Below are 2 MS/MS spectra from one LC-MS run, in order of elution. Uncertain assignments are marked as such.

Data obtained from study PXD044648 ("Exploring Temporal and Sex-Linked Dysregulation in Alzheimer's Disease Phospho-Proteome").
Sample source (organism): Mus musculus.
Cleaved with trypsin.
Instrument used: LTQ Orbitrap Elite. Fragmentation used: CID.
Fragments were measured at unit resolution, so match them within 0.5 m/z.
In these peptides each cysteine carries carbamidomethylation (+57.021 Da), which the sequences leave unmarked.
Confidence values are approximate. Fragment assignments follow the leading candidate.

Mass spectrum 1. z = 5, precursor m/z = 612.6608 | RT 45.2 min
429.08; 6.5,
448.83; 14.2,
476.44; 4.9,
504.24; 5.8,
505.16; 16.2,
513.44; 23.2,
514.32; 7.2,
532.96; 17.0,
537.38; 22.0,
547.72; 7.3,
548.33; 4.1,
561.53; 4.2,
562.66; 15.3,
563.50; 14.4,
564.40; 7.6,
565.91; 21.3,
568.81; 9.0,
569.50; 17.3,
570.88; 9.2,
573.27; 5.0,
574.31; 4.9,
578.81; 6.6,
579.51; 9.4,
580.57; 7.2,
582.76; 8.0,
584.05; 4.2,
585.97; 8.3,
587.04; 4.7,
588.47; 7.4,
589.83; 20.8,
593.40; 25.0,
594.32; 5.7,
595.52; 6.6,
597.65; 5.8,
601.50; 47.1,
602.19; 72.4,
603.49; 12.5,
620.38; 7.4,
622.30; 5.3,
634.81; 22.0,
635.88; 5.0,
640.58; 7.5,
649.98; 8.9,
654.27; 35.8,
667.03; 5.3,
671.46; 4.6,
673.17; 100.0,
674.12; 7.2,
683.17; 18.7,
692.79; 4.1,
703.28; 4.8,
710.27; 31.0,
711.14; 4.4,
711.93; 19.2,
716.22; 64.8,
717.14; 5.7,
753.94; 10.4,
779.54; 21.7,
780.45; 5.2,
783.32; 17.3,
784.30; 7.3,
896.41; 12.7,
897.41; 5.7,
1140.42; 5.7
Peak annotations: y9^2 at 513.44, precursor-H3PO4^5 at 593.40, b10^2 at 602.19, y7 at 783.32
Leading candidate: WKTS(+79.97)FEEGTGECEVFS(+79.97)KNHPAPFSK, doubtful; alternatively WKTSFEEGT(+79.97)GECEVFS(+79.97)KNHPAPFSK, doubtful; alternatively WKT(+79.97)SFEEGTGECEVFS(+79.97)KNHPAPFSK, doubtful
Localization is not certain.

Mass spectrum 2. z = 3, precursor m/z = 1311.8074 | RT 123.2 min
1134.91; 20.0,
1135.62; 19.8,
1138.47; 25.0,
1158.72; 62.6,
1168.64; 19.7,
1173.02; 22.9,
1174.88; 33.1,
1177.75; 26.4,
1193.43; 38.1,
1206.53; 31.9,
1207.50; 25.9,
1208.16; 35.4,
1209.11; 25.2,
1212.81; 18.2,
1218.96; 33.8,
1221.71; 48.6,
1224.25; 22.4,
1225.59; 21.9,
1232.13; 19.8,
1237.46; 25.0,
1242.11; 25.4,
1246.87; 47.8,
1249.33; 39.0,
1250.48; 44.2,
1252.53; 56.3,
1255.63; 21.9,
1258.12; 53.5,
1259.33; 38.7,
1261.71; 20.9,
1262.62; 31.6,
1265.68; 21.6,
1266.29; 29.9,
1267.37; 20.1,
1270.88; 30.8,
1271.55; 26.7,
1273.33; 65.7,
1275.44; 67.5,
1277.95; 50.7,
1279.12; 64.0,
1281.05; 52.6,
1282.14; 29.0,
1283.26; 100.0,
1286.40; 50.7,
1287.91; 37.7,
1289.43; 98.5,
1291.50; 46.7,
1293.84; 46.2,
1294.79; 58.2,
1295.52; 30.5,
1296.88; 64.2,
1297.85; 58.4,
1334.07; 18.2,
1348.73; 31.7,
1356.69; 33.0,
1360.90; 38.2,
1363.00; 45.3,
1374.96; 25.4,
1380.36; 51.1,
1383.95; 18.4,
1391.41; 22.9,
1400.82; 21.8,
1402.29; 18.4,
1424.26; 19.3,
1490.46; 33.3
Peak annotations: none
Leading candidate: no peptide assigned